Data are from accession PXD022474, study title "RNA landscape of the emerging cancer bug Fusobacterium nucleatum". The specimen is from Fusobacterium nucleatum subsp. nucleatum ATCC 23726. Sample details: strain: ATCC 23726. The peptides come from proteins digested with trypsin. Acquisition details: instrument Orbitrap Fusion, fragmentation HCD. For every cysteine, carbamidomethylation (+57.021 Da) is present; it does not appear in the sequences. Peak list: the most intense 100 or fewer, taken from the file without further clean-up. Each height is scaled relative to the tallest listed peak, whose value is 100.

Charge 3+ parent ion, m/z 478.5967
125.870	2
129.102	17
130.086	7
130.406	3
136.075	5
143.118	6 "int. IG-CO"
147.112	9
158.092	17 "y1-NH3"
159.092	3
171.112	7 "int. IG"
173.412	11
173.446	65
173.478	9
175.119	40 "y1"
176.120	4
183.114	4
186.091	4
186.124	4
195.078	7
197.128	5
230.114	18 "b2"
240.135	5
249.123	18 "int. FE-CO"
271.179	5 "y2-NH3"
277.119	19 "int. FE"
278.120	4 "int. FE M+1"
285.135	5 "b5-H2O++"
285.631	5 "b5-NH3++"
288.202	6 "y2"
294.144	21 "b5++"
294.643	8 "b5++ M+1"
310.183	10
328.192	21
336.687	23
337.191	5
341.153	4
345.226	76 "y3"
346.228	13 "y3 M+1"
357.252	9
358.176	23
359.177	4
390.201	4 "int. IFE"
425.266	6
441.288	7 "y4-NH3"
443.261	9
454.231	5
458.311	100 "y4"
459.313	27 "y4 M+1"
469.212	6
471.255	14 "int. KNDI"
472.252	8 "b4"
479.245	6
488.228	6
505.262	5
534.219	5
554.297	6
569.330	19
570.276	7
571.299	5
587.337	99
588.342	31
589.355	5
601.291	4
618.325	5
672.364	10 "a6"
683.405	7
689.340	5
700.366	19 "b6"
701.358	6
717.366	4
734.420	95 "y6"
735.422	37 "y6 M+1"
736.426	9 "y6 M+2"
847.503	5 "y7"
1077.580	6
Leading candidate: TQKNDIFEIGLR (very strong)
PTMs: none | Molecular formula: C63H104N18O20 | Cleavages seen: 8 of 11 | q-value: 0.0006 | Taxon: Fusobacterium nucleatum | Measured neutral mass: 1432.768 Da | Order not shown by the fragments: T1-Q2, K3-N4, F7-E8